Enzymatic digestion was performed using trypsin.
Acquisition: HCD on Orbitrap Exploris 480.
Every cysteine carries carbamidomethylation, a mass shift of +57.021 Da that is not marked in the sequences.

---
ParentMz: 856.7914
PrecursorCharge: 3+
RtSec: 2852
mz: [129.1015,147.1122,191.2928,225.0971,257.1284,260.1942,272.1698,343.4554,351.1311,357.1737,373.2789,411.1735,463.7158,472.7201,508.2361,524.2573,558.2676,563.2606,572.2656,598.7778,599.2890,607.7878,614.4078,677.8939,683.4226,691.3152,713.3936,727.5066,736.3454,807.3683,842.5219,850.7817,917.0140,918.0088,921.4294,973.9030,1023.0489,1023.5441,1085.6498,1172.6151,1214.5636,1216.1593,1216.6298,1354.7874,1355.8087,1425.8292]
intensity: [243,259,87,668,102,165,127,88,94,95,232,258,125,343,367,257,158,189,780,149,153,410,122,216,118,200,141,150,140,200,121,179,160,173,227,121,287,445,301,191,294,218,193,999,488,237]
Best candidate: HSWLPDAHAQAPTAGSVDLAGILLK - near certain
Chemical formula: C116H182N32O34
Theoretical neutral mass: 2567.3496 Da
Matched intensity: 79%
Bonds covered: 16 of 24
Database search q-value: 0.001
Observed mass: 2567.352 Da
Order not fixed by the main ion series: P5-D6, P12-A14, G15-V17, L19-I22
Peak annotations:
129.1015  y1-H2O
147.1122  y1
225.0971  b2
260.1942  y2
357.1737  internal-DLAG
373.2789  y3
411.1735  b3
463.7158  b8-H2O²⁺
472.7201  b8²⁺
508.2361  b9²⁺
524.2573  b4
563.2606  b10-H2O²⁺
572.2656  b10²⁺
598.7778  b11-H2O²⁺
607.7878  b11²⁺
677.8939  y14²⁺
727.5066  y7
736.3454  b6
807.3683  b7
842.5219  y8
850.7817  prec-H2O³⁺
917.0140  y19²⁺
921.4294  b18²⁺
1023.0489  y21²⁺
1023.5441  y21²⁺ M+1
1085.6498  y11
1172.6151  y23²⁺
1214.5636  b11
1216.1593  y24²⁺
1354.7874  y14
1425.8292  y15